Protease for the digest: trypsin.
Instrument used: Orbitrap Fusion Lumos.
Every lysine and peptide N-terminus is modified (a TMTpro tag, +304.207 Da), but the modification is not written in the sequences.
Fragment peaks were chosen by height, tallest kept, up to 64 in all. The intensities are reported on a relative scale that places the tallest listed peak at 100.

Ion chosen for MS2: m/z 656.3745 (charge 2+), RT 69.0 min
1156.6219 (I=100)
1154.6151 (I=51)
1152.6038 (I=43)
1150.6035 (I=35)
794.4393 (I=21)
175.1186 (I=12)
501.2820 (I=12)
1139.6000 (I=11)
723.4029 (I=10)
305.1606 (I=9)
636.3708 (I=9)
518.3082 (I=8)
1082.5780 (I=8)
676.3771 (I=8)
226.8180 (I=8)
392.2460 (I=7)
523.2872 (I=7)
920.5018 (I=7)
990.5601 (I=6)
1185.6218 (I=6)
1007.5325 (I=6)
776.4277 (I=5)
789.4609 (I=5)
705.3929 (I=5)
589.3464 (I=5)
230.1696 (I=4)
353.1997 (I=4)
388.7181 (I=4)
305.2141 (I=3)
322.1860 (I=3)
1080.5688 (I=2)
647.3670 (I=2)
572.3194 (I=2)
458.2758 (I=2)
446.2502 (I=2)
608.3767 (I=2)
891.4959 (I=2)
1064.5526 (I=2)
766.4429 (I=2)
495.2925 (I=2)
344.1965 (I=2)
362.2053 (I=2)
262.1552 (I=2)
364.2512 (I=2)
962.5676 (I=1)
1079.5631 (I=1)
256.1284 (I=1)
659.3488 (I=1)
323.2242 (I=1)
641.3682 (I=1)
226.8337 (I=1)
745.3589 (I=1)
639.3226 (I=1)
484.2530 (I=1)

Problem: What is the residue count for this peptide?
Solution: 9 amino acid residues.

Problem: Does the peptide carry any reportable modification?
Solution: Nope.

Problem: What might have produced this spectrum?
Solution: SMISAPVFR
Reliability: 99%
Other candidates: -

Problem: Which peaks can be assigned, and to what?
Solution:
175.1186,y(1)
256.1284,SAP internal
305.1606,y(2)-NH3
305.2141,whole tag
322.1860,y(2)
344.1965,PVF internal
364.2512,a(1)
392.2460,b(1)
495.2925,a(2)
501.2820,y(4)-NH3
518.3082,y(4)
523.2872,b(2)
572.3194,y(5)-NH3
589.3464,y(5)
608.3767,a(3)
636.3708,b(3)
647.3670,parent-H2O++
659.3488,y(6)-NH3
676.3771,y(6)
705.3929,b(4)-H2O
723.4029,b(4)
766.4429,a(5)
776.4277,b(5)-H2O
789.4609,y(7)
794.4393,b(5)
891.4959,b(6)
920.5018,y(8)
962.5676,a(7)
990.5601,b(7)

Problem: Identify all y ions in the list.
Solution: y1, y2, y4, y5, y6, y7 and y8.

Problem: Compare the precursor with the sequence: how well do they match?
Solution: Calculated m/z: 656.3743; error: +0.2 ppm.

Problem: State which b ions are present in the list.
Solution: b1, b2, b3, b4, b5, b6 and b7.